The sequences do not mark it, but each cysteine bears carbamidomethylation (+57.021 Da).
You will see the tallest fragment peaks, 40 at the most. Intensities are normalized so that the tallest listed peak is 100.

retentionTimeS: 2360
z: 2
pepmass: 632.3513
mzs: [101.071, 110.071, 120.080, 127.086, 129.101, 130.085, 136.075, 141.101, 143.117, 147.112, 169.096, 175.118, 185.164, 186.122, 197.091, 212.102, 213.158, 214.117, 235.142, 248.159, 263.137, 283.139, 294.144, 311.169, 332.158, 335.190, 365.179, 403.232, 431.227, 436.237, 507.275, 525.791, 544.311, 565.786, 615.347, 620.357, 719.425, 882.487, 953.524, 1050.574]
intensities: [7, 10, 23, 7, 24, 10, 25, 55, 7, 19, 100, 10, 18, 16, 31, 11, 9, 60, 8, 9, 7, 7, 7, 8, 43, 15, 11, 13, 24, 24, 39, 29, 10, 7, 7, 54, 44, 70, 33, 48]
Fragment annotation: 147.112 [y1] | 248.159 [y2] | 335.190 [y3] | 436.237 [y4] | 507.275 [y5] | 620.357 [y6] | 719.425 [y7] | 882.487 [y8] | 953.524 [y9] | 1050.574 [y10] | 525.791 [y10++] | 214.117 [b2] | 311.169 [b3] | 129.101 [y1-H2O] | 130.085 [y1-NH3] | 197.091 [b2-NH3] | 294.144 [b3-NH3] | 365.179 [b4-NH3] | 186.122 [a2] | 141.101 [internal PA-CO] | 169.096 [internal PA] | 185.164 [internal VI-CO] | 212.102 [internal NP] | 213.158 [internal VI] | 235.142 [internal YV-CO] | 263.137 [internal YV] | 283.139 [internal NPA] | 332.158 [internal PAY] | 431.227 [internal PAYV] | 544.311 [internal PAYVI] | 615.347 [internal PAYVIA] | 136.075 [Y immonium]
Candidate sequences:
- VNPAYVIATSTK, 99%
Elemental formula: C57H94N14O18
Mass error: +0.8 ppm
Share of listed intensity explained: 91%
Bond coverage: 10 of 11
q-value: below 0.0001
Organism: Phaeodactylum tricornutum
Residues the ladder does not order: V1-N2

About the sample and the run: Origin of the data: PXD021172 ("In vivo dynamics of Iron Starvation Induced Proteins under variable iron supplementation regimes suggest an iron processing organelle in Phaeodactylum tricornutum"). Material from Phaeodactylum tricornutum was analysed. Sample details: material: cells. The digestion used trypsin. Analysis was carried out on Q Exactive Plus.